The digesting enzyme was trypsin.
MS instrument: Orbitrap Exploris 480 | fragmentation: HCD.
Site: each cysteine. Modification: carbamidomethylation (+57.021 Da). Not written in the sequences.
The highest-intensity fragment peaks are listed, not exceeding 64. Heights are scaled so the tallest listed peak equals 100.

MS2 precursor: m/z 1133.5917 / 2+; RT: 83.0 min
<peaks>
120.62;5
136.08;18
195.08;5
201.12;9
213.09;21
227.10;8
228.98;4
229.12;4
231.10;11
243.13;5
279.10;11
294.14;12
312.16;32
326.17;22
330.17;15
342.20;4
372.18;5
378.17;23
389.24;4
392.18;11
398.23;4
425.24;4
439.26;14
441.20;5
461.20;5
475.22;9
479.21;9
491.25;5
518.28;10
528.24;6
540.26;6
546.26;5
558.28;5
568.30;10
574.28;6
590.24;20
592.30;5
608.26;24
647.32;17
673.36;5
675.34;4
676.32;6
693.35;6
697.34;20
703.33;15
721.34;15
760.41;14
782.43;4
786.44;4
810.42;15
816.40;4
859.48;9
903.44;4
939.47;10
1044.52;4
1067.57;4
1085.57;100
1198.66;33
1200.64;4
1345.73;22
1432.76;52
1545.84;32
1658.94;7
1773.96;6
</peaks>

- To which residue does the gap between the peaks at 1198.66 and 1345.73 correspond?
  Measured gap 147.07 versus residue mass 147.07: a match to phenylalanine (F).

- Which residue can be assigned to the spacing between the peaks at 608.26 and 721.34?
  The residue matching the gap of 113.08 is leucine or isoleucine (L/I), residue mass 113.08.

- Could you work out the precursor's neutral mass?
  The neutral mass is 2265.169 Da, from (m/z − 1.00728) × 2.

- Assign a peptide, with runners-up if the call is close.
    ETVYDIISFIPEVIEELEK 99%

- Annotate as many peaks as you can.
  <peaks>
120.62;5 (unassigned)
136.08;18 (Imm-Y)
195.08;5 (unassigned)
201.12;9 (int TV)
213.09;21 (b2-H2O)
227.10;8 (int PE)
228.98;4 (unassigned)
229.12;4 (int DI)
231.10;11 (b2)
243.13;5 (int IE)
279.10;11 (int YD)
294.14;12 (unassigned)
312.16;32 (b3-H2O)
326.17;22 (int PEV)
330.17;15 (b3)
342.20;4 (int DII)
372.18;5 (int IEE)
378.17;23 (int VYD)
389.24;4 (y3)
392.18;11 (int YDI)
398.23;4 (unassigned)
425.24;4 (unassigned)
439.26;14 (int IPEV)
441.20;5 (unassigned)
461.20;5 (unassigned)
475.22;9 (b4-H2O)
479.21;9 (int TVYD)
491.25;5 (int VYDI)
518.28;10 (y4)
528.24;6 (unassigned)
540.26;6 (unassigned)
546.26;5 (unassigned)
558.28;5 (unassigned)
568.30;10 (int PEVIE)
574.28;6 (unassigned)
590.24;20 (b5-H2O)
592.30;5 (unassigned)
608.26;24 (b5)
647.32;17 (y5)
673.36;5 (unassigned)
675.34;4 (unassigned)
676.32;6 (unassigned)
693.35;6 (a6)
697.34;20 (int PEVIEE)
703.33;15 (b6-H2O)
721.34;15 (b6)
760.41;14 (y6)
782.43;4 (unassigned)
786.44;4 (unassigned)
810.42;15 (unassigned)
816.40;4 (unassigned)
859.48;9 (y7)
903.44;4 (b8-H2O)
939.47;10 (unassigned)
1044.52;4 (unassigned)
1067.57;4 (y9-H2O)
1085.57;100 (y9)
1198.66;33 (y10)
1200.64;4 (unassigned)
1345.73;22 (y11)
1432.76;52 (y12)
1545.84;32 (y13)
1658.94;7 (y14)
1773.96;6 (y15)
</peaks>

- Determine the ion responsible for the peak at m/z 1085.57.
  Peak m/z 1085.57 -> y9: the last 9 residues (PEVIEELEK), charge 1+.

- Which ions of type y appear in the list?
  y3, y4, y5, y6, y7, y9, y10, y11, y12, y13, y14 and y15.

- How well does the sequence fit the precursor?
  Calculated m/z: 1133.5907; error: +0.9 ppm.